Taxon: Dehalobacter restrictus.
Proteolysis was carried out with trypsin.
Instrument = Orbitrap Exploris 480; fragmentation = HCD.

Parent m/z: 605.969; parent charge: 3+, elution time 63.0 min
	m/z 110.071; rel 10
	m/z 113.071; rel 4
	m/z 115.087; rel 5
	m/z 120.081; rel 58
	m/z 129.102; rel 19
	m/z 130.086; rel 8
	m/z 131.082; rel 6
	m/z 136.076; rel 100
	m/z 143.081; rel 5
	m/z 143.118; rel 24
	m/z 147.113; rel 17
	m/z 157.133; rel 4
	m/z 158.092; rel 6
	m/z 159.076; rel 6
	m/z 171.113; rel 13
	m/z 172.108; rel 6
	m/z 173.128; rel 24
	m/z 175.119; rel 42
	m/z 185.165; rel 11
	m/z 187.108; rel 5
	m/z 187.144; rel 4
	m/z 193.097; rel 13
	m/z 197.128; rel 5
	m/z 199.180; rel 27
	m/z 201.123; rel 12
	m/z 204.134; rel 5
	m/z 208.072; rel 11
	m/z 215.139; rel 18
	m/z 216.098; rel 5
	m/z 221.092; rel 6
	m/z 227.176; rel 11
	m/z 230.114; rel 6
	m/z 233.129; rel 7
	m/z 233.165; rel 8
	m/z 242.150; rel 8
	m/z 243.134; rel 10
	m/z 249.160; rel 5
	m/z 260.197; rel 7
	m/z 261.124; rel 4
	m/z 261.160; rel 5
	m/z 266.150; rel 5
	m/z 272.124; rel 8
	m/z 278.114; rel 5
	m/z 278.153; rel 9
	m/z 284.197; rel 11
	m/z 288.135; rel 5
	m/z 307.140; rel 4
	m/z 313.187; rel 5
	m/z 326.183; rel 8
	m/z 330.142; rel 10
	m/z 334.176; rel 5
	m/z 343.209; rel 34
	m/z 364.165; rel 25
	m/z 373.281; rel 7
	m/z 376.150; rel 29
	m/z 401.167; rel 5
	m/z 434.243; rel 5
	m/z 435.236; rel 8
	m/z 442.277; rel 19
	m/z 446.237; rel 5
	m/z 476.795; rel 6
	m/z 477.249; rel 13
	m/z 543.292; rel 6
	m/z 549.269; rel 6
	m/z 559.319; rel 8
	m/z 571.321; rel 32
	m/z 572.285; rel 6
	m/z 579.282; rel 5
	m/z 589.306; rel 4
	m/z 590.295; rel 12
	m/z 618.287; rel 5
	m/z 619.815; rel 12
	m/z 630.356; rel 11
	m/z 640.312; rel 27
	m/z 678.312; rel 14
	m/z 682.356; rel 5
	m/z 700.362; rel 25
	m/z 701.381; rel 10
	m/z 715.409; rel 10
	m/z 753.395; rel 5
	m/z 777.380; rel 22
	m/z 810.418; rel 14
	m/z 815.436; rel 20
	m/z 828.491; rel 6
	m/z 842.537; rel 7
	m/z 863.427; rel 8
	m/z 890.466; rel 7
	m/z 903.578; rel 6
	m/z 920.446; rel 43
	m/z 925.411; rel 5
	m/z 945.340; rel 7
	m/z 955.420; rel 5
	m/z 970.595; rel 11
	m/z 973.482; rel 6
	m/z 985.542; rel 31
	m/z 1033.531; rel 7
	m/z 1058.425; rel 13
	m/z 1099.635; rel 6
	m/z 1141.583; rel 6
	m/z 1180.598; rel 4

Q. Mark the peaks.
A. 175.119 -> y1 +R | 343.209 -> y3 +PA | 172.108 -> y3++ | 442.277 -> y4 +V | 571.321 -> y5 +E | 700.362 -> y6 +E | 863.427 -> y7 +Y | 920.446 -> y8 +G | 1033.531 -> y9 +I | 1180.598 -> y10 +F | 159.076 -> b2 +GT | 158.092 -> y1-NH3 | 326.183 -> y3-NH3 | 682.356 -> y6-H2O | 288.135 -> b3-H2O | 618.287 -> b6-H2O | 131.082 -> a2 | 278.153 -> a3 | 334.176 -> int IGY | 446.237 -> int QFIG | 120.081 -> immonium F | 136.076 -> immonium Y

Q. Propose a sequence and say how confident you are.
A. {"GTFTTQFIGYEEVPAR": 0.99}